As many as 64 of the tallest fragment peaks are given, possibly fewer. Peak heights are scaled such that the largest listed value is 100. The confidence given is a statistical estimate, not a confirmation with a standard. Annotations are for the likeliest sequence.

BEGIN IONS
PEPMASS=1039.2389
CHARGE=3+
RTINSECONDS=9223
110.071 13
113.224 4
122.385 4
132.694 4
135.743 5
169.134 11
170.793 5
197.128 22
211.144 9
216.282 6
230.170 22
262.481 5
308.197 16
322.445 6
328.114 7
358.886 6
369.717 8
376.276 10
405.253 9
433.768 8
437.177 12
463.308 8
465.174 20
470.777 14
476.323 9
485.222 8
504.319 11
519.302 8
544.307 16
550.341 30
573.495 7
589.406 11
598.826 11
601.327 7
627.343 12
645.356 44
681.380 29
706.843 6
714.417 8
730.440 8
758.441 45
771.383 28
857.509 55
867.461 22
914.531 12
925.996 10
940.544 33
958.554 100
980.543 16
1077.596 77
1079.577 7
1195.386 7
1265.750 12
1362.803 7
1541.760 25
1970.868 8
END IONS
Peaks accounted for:
y1 +K(tmt): 376.276
y2 +S: 463.308
y3 +S: 550.341
y4 +M: 681.380
y5 +W: 867.461
y6 +L: 980.543
y7 +P: 1077.596
y11: 1541.760
y11++: 771.383
y14++ +PVI: 925.996
y17++ +PPI: 1079.577
b3 +(tmt)-AGW: 544.307
b4 +T: 645.356
b5 +I: 758.441
b6 +V: 857.509
b7 +T: 958.554
b10 +PPI: 1265.750
b11 +P: 1362.803
y8-H2O++: 598.826
b4-H2O: 627.343
b7-H2O: 940.544
int(PV-CO): 169.134
int(PV): 197.128
int(PI): 211.144
int(PPI): 308.197
int(PDD): 328.114
int(PPIP): 405.253
int(PDDH): 465.174
int(PPIPV): 504.319
imm(H): 110.071
intact tag: 230.170
Candidate peptides:
1. (tmt)-AGWTIVTPPIPVIPDDHPLWMSSK(tmt) - 99%
Modified residues: a TMT 6/10/11-plex tag on the N-terminus and a TMT 6/10/11-plex tag on K24
Molecular formula: C141[13C]8H229N31[15N]2O37S
Calculated monoisotopic mass: 3114.6982 Da
Intensity explained: 80%
Cleavages seen: 15 of 23
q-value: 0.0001

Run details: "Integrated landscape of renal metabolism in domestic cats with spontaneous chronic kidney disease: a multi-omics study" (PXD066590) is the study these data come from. The sample was prepared from Felis catus. Conditions of this sample: material: kidney medulla. Enzymatic digestion was performed using trypsin. Analysis was carried out on Orbitrap Fusion Lumos.